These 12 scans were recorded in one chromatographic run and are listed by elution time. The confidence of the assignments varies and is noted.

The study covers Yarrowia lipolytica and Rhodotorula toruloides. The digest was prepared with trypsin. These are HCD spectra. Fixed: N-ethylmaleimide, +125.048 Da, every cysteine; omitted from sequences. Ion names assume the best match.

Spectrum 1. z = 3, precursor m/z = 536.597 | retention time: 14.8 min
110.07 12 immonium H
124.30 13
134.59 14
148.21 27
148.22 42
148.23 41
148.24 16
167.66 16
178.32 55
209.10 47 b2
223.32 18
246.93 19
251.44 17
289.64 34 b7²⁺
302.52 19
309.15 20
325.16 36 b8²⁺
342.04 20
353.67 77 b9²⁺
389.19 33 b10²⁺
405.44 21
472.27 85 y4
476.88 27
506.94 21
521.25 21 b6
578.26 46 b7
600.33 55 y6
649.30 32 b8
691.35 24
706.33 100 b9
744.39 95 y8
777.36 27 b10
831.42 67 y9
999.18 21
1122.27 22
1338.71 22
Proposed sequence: HAPASGGAGASGSGAPVEK (very strong, 99%)
PTMs: none; Elemental formula: C66H106N22O25; Share of listed intensity explained: 61%; Stretches of unproven order: H1-A2, P3-G6, G12-S13, G14-A15, P16-K19

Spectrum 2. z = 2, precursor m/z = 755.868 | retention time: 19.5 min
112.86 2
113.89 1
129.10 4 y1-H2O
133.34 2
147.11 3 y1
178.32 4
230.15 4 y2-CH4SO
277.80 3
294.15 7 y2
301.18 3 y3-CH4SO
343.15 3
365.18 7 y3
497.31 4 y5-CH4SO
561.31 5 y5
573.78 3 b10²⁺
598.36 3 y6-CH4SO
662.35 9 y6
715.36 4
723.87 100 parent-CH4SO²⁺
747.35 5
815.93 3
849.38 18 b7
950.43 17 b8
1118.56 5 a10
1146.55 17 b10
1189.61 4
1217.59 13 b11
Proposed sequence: RVYSNNDTPVAM(ox)K (strong, 90%)
PTMs: oxidation on M12; Elemental formula: C63H103N19O22S; Share of listed intensity explained: 88%; Stretches of unproven order: R1-D7, P9-V10

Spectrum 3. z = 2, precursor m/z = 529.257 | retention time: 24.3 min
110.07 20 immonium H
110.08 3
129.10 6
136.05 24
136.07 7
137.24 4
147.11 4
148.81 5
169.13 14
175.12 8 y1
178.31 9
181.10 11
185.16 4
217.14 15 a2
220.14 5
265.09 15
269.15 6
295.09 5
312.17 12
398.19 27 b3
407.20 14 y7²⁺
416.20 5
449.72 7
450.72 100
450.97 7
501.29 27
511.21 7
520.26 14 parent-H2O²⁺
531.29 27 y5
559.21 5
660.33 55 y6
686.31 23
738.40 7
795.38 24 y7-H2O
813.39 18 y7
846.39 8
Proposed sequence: LMH(ox)EAIGDR (weak, 55%) or LM(ox)HEAIGDR (very weak, 35%)
Localization is not certain.

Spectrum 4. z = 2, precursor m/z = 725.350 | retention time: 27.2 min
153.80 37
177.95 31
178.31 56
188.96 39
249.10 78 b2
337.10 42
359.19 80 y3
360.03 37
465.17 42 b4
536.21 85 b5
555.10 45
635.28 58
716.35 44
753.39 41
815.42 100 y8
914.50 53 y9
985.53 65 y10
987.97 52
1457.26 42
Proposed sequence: (pyro)-QHSEAVATGVQPDK (strong, 90%)
PTMs: cyclisation to pyroglutamate on the N-terminus; Elemental formula: C61H96N18O23; Share of listed intensity explained: 49%; Stretches of unproven order: Q1-H2, S3-E4, A7-Q11, P12-K14

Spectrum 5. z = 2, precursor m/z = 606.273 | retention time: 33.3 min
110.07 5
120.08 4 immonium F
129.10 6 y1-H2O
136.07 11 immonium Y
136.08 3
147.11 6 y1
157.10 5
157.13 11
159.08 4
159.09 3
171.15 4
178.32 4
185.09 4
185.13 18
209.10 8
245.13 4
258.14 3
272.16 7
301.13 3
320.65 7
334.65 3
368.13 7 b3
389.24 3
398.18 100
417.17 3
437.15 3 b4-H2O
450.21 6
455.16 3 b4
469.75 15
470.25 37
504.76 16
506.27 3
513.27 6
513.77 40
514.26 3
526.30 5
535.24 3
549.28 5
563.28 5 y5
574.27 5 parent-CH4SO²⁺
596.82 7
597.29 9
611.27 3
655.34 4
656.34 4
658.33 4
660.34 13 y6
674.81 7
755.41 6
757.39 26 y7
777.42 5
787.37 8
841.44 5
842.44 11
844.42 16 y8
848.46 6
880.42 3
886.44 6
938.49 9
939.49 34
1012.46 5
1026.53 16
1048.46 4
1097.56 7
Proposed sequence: YGM(ox)SPPPGFDK (very strong, 99%)
PTMs: oxidation on M3; Elemental formula: C55H78N12O17S; Share of listed intensity explained: 17%; Stretches of unproven order: Y1-M3, P7-D10
Another precursor seems to contribute: LASPSVEHLEK, charge 2, m/z 605.33; its peaks: b2 185.13, b3 272.16, y3 389.24, y4 526.30, y5 655.34, y7 841.44, y8 938.49

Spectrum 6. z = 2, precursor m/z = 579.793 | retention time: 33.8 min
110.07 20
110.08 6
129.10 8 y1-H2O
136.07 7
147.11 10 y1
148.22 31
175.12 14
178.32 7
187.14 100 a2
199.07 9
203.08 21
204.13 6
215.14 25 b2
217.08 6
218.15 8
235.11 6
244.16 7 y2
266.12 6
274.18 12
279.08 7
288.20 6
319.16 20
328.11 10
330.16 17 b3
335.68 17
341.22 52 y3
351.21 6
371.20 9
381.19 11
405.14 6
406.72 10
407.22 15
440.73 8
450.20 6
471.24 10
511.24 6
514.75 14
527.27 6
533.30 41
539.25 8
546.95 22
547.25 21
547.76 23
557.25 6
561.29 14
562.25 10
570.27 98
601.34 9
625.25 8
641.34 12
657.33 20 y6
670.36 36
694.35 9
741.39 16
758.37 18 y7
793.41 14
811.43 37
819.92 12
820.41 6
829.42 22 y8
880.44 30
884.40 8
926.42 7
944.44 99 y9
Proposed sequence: TLDATGQMPPK (very strong, 99%)
PTMs: none; Elemental formula: C49H83N13O17S; Share of listed intensity explained: 33%; Stretches of unproven order: T1-L2, G6-M8

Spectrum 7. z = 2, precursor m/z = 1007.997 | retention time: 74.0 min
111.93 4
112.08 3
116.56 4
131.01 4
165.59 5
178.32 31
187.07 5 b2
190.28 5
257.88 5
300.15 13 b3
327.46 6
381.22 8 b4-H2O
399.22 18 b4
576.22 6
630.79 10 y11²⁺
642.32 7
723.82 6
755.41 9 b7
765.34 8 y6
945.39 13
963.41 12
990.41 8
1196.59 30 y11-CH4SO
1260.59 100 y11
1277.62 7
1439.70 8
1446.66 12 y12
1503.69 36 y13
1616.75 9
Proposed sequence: EGLVIGWPAQQANM(ox)DELK (strong, 90%)
PTMs: oxidation on M14; Elemental formula: C88H139N23O29S; Share of listed intensity explained: 63%; Stretches of unproven order: E1-G2, P8-A12, N13-K18

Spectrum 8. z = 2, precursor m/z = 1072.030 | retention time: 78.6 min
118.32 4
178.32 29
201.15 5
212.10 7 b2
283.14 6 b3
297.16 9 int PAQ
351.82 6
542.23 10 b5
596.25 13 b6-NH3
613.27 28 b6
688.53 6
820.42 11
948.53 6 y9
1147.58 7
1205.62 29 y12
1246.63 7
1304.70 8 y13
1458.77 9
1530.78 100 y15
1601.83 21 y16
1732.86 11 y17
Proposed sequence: NPAQMAPEVGAEVSLFGGNVR (strong, 90%)
PTMs: none; Elemental formula: C92H147N27O30S; Share of listed intensity explained: 75%; Stretches of unproven order: N1-P2, P7-E8, G10-E12, V13-R21

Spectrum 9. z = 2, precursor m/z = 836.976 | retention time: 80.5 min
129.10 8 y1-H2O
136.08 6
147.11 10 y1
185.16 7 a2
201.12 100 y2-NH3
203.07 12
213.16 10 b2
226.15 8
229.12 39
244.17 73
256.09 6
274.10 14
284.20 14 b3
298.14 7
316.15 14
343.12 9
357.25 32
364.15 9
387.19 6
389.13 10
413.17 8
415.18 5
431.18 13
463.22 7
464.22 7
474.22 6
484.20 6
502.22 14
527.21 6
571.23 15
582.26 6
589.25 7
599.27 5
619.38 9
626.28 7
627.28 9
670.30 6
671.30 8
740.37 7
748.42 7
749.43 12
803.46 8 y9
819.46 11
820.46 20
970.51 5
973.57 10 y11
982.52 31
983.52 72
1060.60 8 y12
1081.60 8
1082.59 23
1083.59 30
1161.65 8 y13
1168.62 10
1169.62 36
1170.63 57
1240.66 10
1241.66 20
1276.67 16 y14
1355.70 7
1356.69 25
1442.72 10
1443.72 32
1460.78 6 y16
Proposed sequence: IVAIDTSGLSTALAAAAK (strong, 90%)
PTMs: none; Elemental formula: C73H129N19O25; Share of listed intensity explained: 20%; Stretches of unproven order: I1-V2, G8-L9, S10-A17
Another precursor seems to contribute: DLSDASVYAEYVLPK, charge 2, m/z 835.42; its peaks: b2 229.12, y2 244.17, b3 316.15, y3 357.25, b4 431.18, b5 502.22, b6 589.25, y5 619.38, y6 748.42, y7 819.46, y8 982.52, y9 1081.60, y10 1168.62

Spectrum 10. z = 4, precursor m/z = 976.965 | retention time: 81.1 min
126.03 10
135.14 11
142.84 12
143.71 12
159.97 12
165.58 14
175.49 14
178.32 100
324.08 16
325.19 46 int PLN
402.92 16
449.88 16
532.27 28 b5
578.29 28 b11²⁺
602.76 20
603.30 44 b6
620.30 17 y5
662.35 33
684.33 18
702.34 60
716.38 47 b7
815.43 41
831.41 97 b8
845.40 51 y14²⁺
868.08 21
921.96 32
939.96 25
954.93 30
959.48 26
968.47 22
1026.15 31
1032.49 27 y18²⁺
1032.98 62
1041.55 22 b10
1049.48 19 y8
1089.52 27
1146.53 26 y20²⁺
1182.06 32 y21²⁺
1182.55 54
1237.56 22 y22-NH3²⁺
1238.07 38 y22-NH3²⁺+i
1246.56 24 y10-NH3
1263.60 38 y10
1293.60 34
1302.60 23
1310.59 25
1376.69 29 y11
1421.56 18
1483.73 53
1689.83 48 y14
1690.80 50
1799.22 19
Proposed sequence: GH(ox)HIAALDPLNMQQADLDASTPSELTIEHYGWTEK (weak, 40%) or GHH(ox)IAALDPLNMQQADLDASTPSELTIEHYGWTEK (weak, 40%) or GHHIAALDPLNM(ox)QQADLDASTPSELTIEHYGWTEK (very weak, 5%)
Localization is not certain.

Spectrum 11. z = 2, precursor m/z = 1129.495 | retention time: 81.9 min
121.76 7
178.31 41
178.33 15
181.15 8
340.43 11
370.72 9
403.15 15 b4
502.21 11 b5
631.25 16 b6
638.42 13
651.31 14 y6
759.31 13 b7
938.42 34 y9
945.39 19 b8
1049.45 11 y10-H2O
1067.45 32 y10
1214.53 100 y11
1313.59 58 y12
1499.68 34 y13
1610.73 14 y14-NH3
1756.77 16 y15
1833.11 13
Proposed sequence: TADDVEQWVFESEANADGFK (strong, 85%)
PTMs: none; Elemental formula: C99H140N24O37; Share of listed intensity explained: 77%; Stretches of unproven order: T1-D4, S12-A14, N15-K20

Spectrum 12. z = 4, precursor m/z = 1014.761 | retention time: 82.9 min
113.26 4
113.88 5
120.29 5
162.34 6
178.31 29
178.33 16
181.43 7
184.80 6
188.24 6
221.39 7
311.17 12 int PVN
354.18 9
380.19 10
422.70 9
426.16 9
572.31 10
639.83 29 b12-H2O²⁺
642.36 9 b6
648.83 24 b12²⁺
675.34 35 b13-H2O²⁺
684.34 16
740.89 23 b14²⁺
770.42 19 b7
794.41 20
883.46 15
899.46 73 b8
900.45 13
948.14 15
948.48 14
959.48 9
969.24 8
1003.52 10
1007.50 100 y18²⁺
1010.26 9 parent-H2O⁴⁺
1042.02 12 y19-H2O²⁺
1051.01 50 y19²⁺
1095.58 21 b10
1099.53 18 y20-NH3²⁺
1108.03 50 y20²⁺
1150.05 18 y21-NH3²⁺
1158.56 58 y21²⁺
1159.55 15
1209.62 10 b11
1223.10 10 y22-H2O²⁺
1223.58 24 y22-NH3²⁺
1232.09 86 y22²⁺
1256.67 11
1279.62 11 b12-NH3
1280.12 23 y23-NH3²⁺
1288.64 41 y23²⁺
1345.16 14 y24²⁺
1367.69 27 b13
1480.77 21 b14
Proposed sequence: RITEAAQEPVNSAILFTNSPEANVNAVLADRDLEEMK (strong, 90%)
PTMs: none; Elemental formula: C173H283N49O61S; Share of listed intensity explained: 75%; Stretches of unproven order: R1-A6, P9-V10, P20-K37